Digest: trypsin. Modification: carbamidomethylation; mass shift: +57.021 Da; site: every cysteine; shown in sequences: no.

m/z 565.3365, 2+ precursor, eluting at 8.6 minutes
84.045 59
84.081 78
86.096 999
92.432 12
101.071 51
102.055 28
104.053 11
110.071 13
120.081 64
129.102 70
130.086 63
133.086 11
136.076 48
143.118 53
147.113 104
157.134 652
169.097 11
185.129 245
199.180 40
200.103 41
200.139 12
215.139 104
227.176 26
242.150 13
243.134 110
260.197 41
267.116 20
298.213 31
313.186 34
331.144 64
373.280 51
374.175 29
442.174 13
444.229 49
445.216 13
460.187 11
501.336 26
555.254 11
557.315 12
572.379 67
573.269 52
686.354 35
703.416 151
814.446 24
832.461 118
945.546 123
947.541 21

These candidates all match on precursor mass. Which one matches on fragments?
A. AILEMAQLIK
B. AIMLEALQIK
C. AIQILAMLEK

A. Match counts for b and y ions: 10 for A, 6 for B and 4 for C.

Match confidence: 99%
Peak assignments: 86.096 immonium L/I, 157.134 a2, 185.129 b2, 703.416 y6, 945.546 y8, 832.461 y7, 243.134 internal LE, 147.113 y1, 215.139 internal LE-CO, 84.081 immonium K-NH3, 129.102 y1-H2O, 572.379 y5, 331.144 internal MAQ, 130.086 y1-NH3, 84.045 immonium E-H2O, 373.280 y3, 101.071 immonium Q, 444.229 internal MAQL, 260.197 y2, 200.103 internal AQ, 199.180 internal IL-CO, 313.186 internal AQL, 298.213 b3, 374.175 internal LEM, 102.055 immonium E, 501.336 y4, 227.176 internal IL, 814.446 y7-H2O, 242.150 internal QL, 445.216 internal LEMA, 460.187 internal EMAQ, 104.053 immonium M